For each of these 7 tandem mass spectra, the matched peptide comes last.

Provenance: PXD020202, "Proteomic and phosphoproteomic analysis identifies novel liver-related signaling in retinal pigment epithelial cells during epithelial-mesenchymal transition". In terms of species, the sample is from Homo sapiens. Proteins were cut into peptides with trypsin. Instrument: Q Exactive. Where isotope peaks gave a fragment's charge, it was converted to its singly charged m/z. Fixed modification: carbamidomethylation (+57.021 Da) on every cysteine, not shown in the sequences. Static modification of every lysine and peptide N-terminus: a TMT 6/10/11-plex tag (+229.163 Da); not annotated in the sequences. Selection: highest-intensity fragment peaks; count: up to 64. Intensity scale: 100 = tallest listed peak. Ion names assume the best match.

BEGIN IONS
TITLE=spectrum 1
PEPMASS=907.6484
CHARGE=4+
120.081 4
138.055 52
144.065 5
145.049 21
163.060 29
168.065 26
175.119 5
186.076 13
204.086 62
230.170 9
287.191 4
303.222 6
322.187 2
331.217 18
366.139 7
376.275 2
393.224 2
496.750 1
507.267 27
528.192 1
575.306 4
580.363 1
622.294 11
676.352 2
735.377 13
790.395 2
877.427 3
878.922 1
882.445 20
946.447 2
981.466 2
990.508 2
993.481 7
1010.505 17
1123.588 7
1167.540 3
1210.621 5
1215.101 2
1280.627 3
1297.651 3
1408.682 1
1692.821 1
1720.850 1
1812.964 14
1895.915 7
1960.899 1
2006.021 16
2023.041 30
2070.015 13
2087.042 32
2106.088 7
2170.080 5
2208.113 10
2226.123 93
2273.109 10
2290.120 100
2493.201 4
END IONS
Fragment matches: {"immonium F": 120.081, "ox HexNAc fragment": 138.055, "ox HexNAc fragment": 144.065, "ox HexNAc-2H2O": 168.065, "y1": 175.119, "ox HexNAc-H2O": 186.076, "ox HexNAc": 204.086, "cleaved tag": 230.170, "a1": 303.222, "y2": 322.187, "b1": 331.217, "ox HexHexNAc": 366.139, "y3": 393.224, "y8-H2O²⁺": 496.750, "y4": 507.267, "ox Hex2HexNAc": 528.192, "b3": 575.306, "y5": 622.294, "b4": 676.352, "y6": 735.377, "b5": 790.395, "b6": 877.427, "y15²⁺": 878.922, "y7": 882.445, "b7-H2O": 946.447, "y8-NH3": 993.481, "y8": 1010.505, "y9": 1123.588, "y10": 1210.621, "y11-NH3": 1280.627, "y11": 1297.651, "y15-CH4SO": 1692.821, "b15-NH3": 1895.915, "Y0": 2087.042, "Y1": 2290.120, "Y2": 2493.201}
Sequences that fit:
#1 TPM[Oxidation]TN[Glycan:HexNAc2Hex7]SSIQFLDNAFR - 0.90
Explained intensity: 65%
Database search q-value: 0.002

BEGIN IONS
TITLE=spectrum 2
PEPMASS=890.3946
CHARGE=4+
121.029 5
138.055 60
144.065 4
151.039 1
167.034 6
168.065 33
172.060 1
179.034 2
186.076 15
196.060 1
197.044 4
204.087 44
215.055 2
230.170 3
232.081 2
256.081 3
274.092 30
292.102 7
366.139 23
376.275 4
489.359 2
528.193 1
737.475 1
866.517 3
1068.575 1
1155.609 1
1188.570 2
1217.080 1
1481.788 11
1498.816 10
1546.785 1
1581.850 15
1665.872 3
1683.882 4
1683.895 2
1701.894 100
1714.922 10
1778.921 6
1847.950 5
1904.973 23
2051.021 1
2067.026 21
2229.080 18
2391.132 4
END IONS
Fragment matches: {"ox HexNAc fragment": 138.055, "ox HexNAc fragment": 144.065, "ox HexNAc-2H2O": 168.065, "ox HexNAc-H2O": 186.076, "ox HexNAc": 204.087, "cleaved tag": 230.170, "ox NeuAc-H2O": 274.092, "ox NeuAc": 292.102, "ox HexHexNAc": 366.139, "y1": 376.275, "y2": 489.359, "ox Hex2HexNAc": 528.193, "y4": 737.475, "y5": 866.517, "y7": 1068.575, "y8": 1155.609, "Y0": 1498.816, "Y1": 1701.894, "Y1+Fuc": 1847.950, "Y2": 1904.973, "Y2+Fuc": 2051.021, "Y3": 2067.026, "Y4": 2229.080, "Y5": 2391.132}
Sequences that fit:
#1 N[Glycan:HexNAc4Hex5Fuc1NeuAc1]SSDETFLK - 0.90
Explained intensity: 83%
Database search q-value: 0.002

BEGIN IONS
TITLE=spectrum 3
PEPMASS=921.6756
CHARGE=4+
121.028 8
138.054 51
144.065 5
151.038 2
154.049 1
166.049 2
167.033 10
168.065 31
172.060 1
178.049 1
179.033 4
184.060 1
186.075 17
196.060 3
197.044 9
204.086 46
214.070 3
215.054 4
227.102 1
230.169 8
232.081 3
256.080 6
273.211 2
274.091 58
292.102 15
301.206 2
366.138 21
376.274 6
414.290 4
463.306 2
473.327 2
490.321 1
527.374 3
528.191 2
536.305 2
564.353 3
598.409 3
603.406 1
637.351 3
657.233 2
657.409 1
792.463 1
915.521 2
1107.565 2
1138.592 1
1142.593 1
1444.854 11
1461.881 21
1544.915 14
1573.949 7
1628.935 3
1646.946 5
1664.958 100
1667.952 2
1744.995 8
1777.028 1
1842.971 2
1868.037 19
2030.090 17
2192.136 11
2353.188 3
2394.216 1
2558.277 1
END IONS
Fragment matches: {"ox HexNAc fragment": 138.054, "ox HexNAc fragment": 144.065, "ox HexNAc-2H2O": 168.065, "ox HexNAc-H2O": 186.075, "ox HexNAc": 204.086, "cleaved tag": 230.169, "a1": 273.211, "ox NeuAc-H2O": 274.091, "ox NeuAc": 292.102, "b1": 301.206, "ox HexHexNAc": 366.138, "y1": 376.274, "b2": 414.290, "b3": 527.374, "ox Hex2HexNAc": 528.191, "y2": 536.305, "b4": 598.409, "y3": 637.351, "ox HexHexNAcNeuAc": 657.233, "Y0": 1461.881, "Y1": 1664.958, "Y2": 1868.037, "Y3": 2030.090, "Y4": 2192.136}
Sequences that fit:
#1 AIIANLTCK, glycosylated (about 2222 Da of glycan, composition uncertain) - 0.90

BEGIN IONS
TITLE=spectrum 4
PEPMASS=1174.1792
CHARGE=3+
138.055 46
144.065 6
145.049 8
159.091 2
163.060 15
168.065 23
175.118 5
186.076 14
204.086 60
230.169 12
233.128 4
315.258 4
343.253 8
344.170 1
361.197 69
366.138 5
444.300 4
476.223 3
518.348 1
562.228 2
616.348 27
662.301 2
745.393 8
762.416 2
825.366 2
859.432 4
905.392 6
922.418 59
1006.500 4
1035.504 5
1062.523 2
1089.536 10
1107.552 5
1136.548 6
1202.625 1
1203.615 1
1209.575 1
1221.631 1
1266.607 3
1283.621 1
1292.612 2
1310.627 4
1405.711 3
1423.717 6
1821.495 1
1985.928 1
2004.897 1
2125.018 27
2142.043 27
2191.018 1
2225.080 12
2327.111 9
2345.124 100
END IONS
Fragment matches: {"ox HexNAc fragment": 138.055, "ox HexNAc fragment": 144.065, "immonium W": 159.091, "ox HexNAc-2H2O": 168.065, "y1": 175.118, "ox HexNAc-H2O": 186.076, "ox HexNAc": 204.086, "cleaved tag": 230.169, "a1": 315.258, "b1": 343.253, "y2-NH3": 344.170, "y2": 361.197, "ox HexHexNAc": 366.138, "b2": 444.300, "y3": 476.223, "int(PYWD)": 562.228, "b4": 616.348, "y4": 662.301, "b5": 745.393, "y5": 825.366, "b6": 859.432, "y6-NH3": 905.392, "y6": 922.418, "b7": 1006.500, "y7": 1035.504, "b8-H2O": 1089.536, "b8": 1107.552, "y8": 1136.548, "b9-H2O": 1202.625, "b9-NH3": 1203.615, "y9": 1283.621, "Y0": 2142.043, "Y1": 2345.124}
Sequences that fit:
#1 LTGDEN[Glycan:HexNAc2Hex6]FTIPYWDWR - 0.90
Explained intensity: 83%
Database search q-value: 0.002

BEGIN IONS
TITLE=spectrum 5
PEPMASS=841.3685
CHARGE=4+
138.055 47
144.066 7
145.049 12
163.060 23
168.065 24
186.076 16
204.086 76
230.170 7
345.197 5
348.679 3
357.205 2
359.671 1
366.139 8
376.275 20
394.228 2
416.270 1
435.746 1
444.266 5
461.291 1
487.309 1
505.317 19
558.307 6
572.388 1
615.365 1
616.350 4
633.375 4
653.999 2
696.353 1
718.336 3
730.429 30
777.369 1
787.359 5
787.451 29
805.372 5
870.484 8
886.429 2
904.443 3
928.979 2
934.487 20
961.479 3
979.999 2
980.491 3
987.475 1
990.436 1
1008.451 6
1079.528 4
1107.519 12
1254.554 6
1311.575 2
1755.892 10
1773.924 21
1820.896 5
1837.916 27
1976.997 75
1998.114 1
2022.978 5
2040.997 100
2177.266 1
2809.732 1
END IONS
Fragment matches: {"ox HexNAc fragment": 138.055, "ox HexNAc fragment": 144.066, "ox HexNAc-2H2O": 168.065, "ox HexNAc-H2O": 186.076, "ox HexNAc": 204.086, "cleaved tag": 230.170, "b1": 345.197, "y4-NH3²⁺": 357.205, "ox HexHexNAc": 366.139, "y1": 376.275, "y5²⁺": 394.228, "a2": 416.270, "b2": 444.266, "y2-H2O": 487.309, "y2": 505.317, "b3": 558.307, "y3-H2O": 615.365, "y3-NH3": 616.350, "y3": 633.375, "b4": 718.336, "y4": 730.429, "a5": 777.369, "b5-H2O": 787.359, "y5": 787.451, "b5": 805.372, "y6-CH4SO": 870.484, "b6-H2O": 886.429, "b6": 904.443, "y6": 934.487, "b7-CH4SO": 987.475, "Y0": 1837.916, "Y1": 2040.997}
Sequences that fit:
#1 DVNCSVM[Oxidation]GPQEK carrying about 1525 Da of N-glycan of unsettled composition - 0.90

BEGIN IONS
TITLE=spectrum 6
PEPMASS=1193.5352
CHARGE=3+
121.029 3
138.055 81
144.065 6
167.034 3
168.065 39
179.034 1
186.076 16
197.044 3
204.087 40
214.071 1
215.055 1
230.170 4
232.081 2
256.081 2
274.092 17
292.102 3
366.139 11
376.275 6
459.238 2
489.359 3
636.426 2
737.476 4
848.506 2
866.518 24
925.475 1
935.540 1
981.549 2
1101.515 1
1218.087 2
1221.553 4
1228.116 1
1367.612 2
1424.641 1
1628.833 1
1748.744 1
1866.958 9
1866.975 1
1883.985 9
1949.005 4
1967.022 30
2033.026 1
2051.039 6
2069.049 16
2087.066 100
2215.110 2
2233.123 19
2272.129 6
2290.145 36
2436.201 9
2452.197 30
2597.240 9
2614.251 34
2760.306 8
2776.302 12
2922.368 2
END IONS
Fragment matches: {"ox HexNAc fragment": 138.055, "ox HexNAc fragment": 144.065, "ox HexNAc-2H2O": 168.065, "ox HexNAc-H2O": 186.076, "ox HexNAc": 204.087, "cleaved tag": 230.170, "ox NeuAc-H2O": 274.092, "ox NeuAc": 292.102, "ox HexHexNAc": 366.139, "y1": 376.275, "b2": 459.238, "y2": 489.359, "y3": 636.426, "y4": 737.476, "y5-H2O": 848.506, "y5": 866.518, "y6": 981.549, "Y0": 1883.985, "Y1": 2087.066, "Y1+Fuc": 2233.123, "Y2": 2290.145, "Y2+Fuc": 2436.201, "Y3": 2452.197, "Y4": 2614.251, "Y5": 2776.302}
Sequences that fit:
#1 NDRN[Glycan:HexNAc3Hex4Fuc1NeuAc1]SSDETFLK - 0.90
Explained intensity: 80%
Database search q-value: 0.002

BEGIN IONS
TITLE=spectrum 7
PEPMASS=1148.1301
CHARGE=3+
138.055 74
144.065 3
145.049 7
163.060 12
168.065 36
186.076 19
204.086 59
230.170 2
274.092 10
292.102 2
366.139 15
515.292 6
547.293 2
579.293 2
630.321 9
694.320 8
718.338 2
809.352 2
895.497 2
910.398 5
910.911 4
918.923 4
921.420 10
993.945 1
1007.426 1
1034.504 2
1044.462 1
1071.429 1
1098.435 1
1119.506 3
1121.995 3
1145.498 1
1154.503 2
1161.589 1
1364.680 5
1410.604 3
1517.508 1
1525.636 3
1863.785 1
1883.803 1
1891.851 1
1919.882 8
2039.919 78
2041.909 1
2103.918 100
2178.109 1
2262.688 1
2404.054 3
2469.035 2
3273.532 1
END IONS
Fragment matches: {"ox HexNAc fragment": 138.055, "ox HexNAc fragment": 144.065, "ox HexNAc-2H2O": 168.065, "ox HexNAc-H2O": 186.076, "ox HexNAc": 204.086, "cleaved tag": 230.170, "ox HexHexNAc": 366.139, "y5-CH4SO": 515.292, "y5": 579.293, "y6-CH4SO": 630.321, "y6": 694.320, "b4": 718.338, "y7": 809.352, "y8": 910.398, "y10-CH4SO": 1119.506, "Y1": 2103.918, "Y3": 2469.035}
Sequences that fit:
#1 NVCDICTDDLM[Oxidation]GSR, glycosylated (about 1541 Da of glycan, composition uncertain), taking the precursor as the M+1 isotope peak - 0.90